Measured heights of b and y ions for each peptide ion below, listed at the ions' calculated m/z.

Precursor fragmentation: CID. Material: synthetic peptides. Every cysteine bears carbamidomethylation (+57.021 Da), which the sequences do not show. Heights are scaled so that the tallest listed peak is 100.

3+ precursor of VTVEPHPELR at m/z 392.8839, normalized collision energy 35
175.1190[0.4%] <y1>,201.1234[14.9%] <b2>,209.1264[0.1%] <y3++>,257.6528[3.0%] <y4++>,288.2030[1.8%] <y2>,300.1918[0.6%] <b3>,326.1823[2.4%] <y5++>,332.1767[0.9%] <b6++>,374.7086[40.3%] <y6++>,417.2456[0.2%] <y3>
429.2344[4.3%] <b4>,439.2299[4.3%] <y7++>,445.2243[0.4%] <b8++>,488.7642[100.0%] <y8++>,514.2984[3.3%] <y4>,526.2871[0.3%] <b5>,539.2880[33.0%] <y9++>,651.3573[0.1%] <y5>,663.3461[0.3%] <b6>,748.4100[2.2%] <y6>
877.4526[0.1%] <y7>

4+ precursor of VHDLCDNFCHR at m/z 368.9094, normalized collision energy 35
119.0709[0.1%] <b2++>,158.0744[0.8%] <y3+++>,175.1190[11.4%] <y1>,176.5844[0.5%] <b3++>,207.0972[0.3%] <y4+++>,233.1264[1.4%] <b4++>,236.6079[1.1%] <y3++>,237.1346[2.3%] <b2>,245.1115[1.6%] <y5+++>,283.4538[2.3%] <y6+++>
310.1421[8.9%] <y4++>,312.1779[4.2%] <y2>,313.1418[13.5%] <b5++>,336.7973[9.7%] <y7+++>,352.1616[16.8%] <b3>,367.1636[0.1%] <y5++>,374.4920[0.4%] <y8+++>,412.8343[1.6%] <y9+++>,424.6770[100.0%] <y6++>,427.6767[2.7%] <b7++>
458.5206[4.2%] <y10+++>,465.2456[10.1%] <b4>,472.2085[4.5%] <y3>,501.2109[1.6%] <b8++>,504.6924[23.8%] <y7++>,561.2344[2.3%] <y8++>,581.2263[0.3%] <b9++>,619.2769[1.0%] <y4>,625.2762[1.0%] <b5>,733.3198[0.1%] <y5>
740.3032[0.4%] <b6>,848.3468[0.1%] <y6>,854.3461[0.1%] <b7>

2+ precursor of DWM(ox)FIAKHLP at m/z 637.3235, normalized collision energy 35
229.1547[2.0%] <y2>,283.1765[0.1%] <y5++>,302.1135[3.7%] <b2>,366.2136[1.7%] <y3>,413.2527[0.5%] <y7++>,449.1489[5.3%] <b3>,454.7204[1.1%] <b7++>,486.7704[3.4%] <y8++>,494.3085[2.4%] <y4>,523.2498[33.1%] <b8++>
579.7919[100.0%] <b9++>,579.8101[100.0%] <y9++>,596.2173[6.2%] <b4>,678.4297[1.9%] <y6>,709.3014[4.9%] <b5>,780.3385[4.4%] <b6>,825.4981[4.1%] <y7>,908.4335[1.2%] <b7>,972.5335[1.3%] <y8>,1045.4924[3.2%] <b8>
1158.5764[6.8%] <b9>,1158.6128[6.8%] <y9>

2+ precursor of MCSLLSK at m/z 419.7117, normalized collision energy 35
147.1128[3.9%] <y1>,234.1448[9.1%] <y2>,274.1761[0.4%] <y5++>,292.0784[35.1%] <b2>,347.2289[5.2%] <y3>,354.1915[4.0%] <y6++>,379.1104[3.8%] <b3>,460.3130[4.5%] <y4>,492.1945[2.1%] <b4>,547.3450[100.0%] <y5>
605.2786[3.9%] <b5>,692.3106[1.8%] <b6>,707.3756[76.4%] <y6>

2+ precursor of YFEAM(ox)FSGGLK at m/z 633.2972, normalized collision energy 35
231.1396[1.2%] <y5++>,260.1969[1.8%] <y2>,311.1390[36.6%] <b2>,317.2183[2.7%] <y3>,374.2398[7.5%] <y4>,378.1915[0.9%] <y7++>,440.1816[13.4%] <b3>,461.2718[13.2%] <y5>,478.2313[3.3%] <y9++>,511.2187[10.1%] <b4>
551.7655[11.0%] <y10++>,608.3402[24.5%] <y6>,658.2542[7.0%] <b5>,755.3756[23.0%] <y7>,805.3225[4.6%] <b6>,826.4128[45.9%] <y8>,892.3546[6.7%] <b7>,949.3760[1.1%] <b8>,955.4553[100.0%] <y9>,1006.3975[1.2%] <b9>
1102.5238[4.6%] <y10>,1119.4816[13.4%] <b10>

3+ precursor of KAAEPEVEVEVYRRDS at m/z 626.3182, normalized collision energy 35
189.0926[0.1%] <y3++>,200.1394[1.1%] <b2>,221.0768[0.2%] <y2>,249.1396[0.2%] <b5++>,267.1432[0.3%] <y4++>,271.1765[0.7%] <b3>,363.1951[0.2%] <b7++>,377.1779[0.9%] <y3>,398.2090[6.1%] <y6++>,400.2191[3.7%] <b4>
427.7163[0.8%] <b8++>,477.2505[0.5%] <b9++>,497.2718[0.6%] <b5>,512.2645[10.4%] <y8++>,533.2791[0.9%] <y4>,541.7719[0.7%] <b10++>,576.7858[2.4%] <y9++>,591.3060[13.8%] <b11++>,626.3144[0.2%] <b6>,626.3200[0.2%] <y10++>
690.8413[0.7%] <y11++>,696.3423[4.0%] <y5>,725.3828[1.3%] <b7>,739.3677[70.2%] <y12++>,803.8890[21.4%] <y13++>,839.4076[63.4%] <y14++>,854.4254[3.9%] <b8>,874.9261[100.0%] <y15++>,886.4523[2.0%] <b15++>,924.4534[0.3%] <y7>
953.4938[0.8%] <b9>,1023.5218[0.7%] <y8>,1082.5364[1.2%] <b10>,1152.5643[0.1%] <y9>,1181.6049[0.2%] <b11>,1251.6328[0.1%] <y10>,1380.6754[0.1%] <y11>,1477.7281[0.1%] <y12>

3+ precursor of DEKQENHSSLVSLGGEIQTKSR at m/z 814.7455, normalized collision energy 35
245.0768[1.5%] <b2>,246.1505[0.2%] <y4++>,251.1188[0.1%] <b4++>,262.1510[2.2%] <y2>,310.1797[0.7%] <y5++>,366.7218[2.6%] <y6++>,373.1718[1.4%] <b3>,390.2459[2.1%] <y3>,431.2431[1.1%] <y7++>,441.1910[1.2%] <b7++>
459.7538[5.9%] <y8++>,488.2645[10.1%] <y9++>,491.2936[11.0%] <y4>,501.2303[6.5%] <b4>,528.2231[2.3%] <b9++>,544.8066[8.0%] <y10++>,584.7651[6.2%] <b10++>,588.3226[14.9%] <y11++>,619.3522[23.3%] <y5>,630.2729[4.2%] <b5>
634.2993[12.1%] <b11++>,637.8568[7.8%] <y12++>,677.8153[10.9%] <b12++>,694.3988[6.0%] <y13++>,732.4363[25.6%] <y6>,737.9149[7.3%] <y14++>,744.3159[3.6%] <b6>,781.4308[20.9%] <y15++>,791.3788[3.8%] <b15++>,849.9603[19.8%] <y16++>
855.9001[8.8%] <b16++>,861.4789[8.6%] <y7>,881.3748[7.0%] <b7>,906.9818[28.7%] <y17++>,912.4421[6.8%] <b17++>,918.5003[33.5%] <y8>,968.4068[5.0%] <b8>,971.5031[24.3%] <y18++>,975.5218[100.0%] <y9>,976.4714[42.3%] <b18++>
1026.9952[28.3%] <b19++>,1035.5323[44.7%] <y19++>,1055.4388[2.9%] <b9>,1088.6058[18.6%] <y10>,1091.0427[6.0%] <b20++>,1099.5798[6.8%] <y20++>,1134.5587[2.6%] <b21++>,1164.1011[0.4%] <y21++>,1168.5229[3.5%] <b10>,1175.6378[38.8%] <y11>
1267.5913[7.7%] <b11>,1274.7063[6.8%] <y12>,1354.6233[2.3%] <b12>,1387.7904[1.0%] <y13>,1467.7074[2.9%] <b13>,1474.8224[1.2%] <y14>,1524.7289[1.7%] <b14>,1561.8544[0.6%] <y15>,1581.7504[0.3%] <b15>,1698.9133[0.1%] <y16>
1710.7930[0.9%] <b16>,1823.8770[0.3%] <b17>,1951.9355[0.1%] <b18>

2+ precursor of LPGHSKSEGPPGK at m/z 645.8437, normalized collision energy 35
292.6556[12.8%] <y6++>,301.1870[12.2%] <y3>,336.1716[1.9%] <y7++>,398.2398[37.9%] <y4>,405.2245[11.9%] <b4>,455.2613[38.8%] <y5>,495.7538[3.9%] <b10++>,512.2645[26.0%] <y10++>,540.7753[27.0%] <y11++>,544.2802[15.3%] <b11++>
584.3038[12.7%] <y6>,589.3016[100.0%] <y12++>,620.3515[10.8%] <b6>,671.3359[8.5%] <y7>,707.3835[3.7%] <b7>,799.4308[7.5%] <y8>,836.4261[23.7%] <b8>,886.4629[43.2%] <y9>,893.4476[13.6%] <b9>,990.5003[9.3%] <b10>
1023.5218[7.2%] <y10>,1080.5432[12.8%] <y11>,1144.5746[5.5%] <b12>

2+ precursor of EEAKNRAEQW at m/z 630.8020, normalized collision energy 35
205.0972[4.6%] <y1>,259.0925[3.6%] <b2>,330.1296[2.0%] <b3>,333.1557[10.7%] <y2>,345.1719[0.1%] <y5++>,364.6879[3.3%] <b6++>,400.2065[9.7%] <b7++>,458.2245[2.3%] <b4>,462.1983[1.7%] <y3>,464.7278[11.6%] <b8++>
466.2408[6.7%] <y7++>,501.7594[100.0%] <y8++>,528.7571[34.1%] <b9++>,533.2354[2.2%] <y4>,566.2807[13.6%] <y9++>,572.2675[1.7%] <b5>,689.3365[9.9%] <y5>,728.3686[7.0%] <b6>,799.4057[9.8%] <b7>,803.3795[38.2%] <y6>
928.4483[25.0%] <b8>,931.4744[8.3%] <y7>,1002.5115[9.3%] <y8>,1056.5068[5.9%] <b9>,1131.5542[0.1%] <y9>

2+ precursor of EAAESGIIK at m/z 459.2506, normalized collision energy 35
147.1128[22.1%] <y1>,201.0870[21.8%] <b2>,260.1969[37.2%] <y2>,272.1241[1.0%] <b3>,323.6921[0.5%] <y6++>,359.2107[33.5%] <y7++>,373.2809[2.6%] <y3>,394.7292[0.7%] <y8++>,401.1667[0.7%] <b4>,430.3024[24.5%] <y4>
488.1987[0.2%] <b5>,517.3344[100.0%] <y5>,545.2202[0.1%] <b6>,646.3770[23.1%] <y6>,658.3043[0.6%] <b7>,717.4141[12.6%] <y7>,771.3883[1.5%] <b8>,788.4512[0.3%] <y8>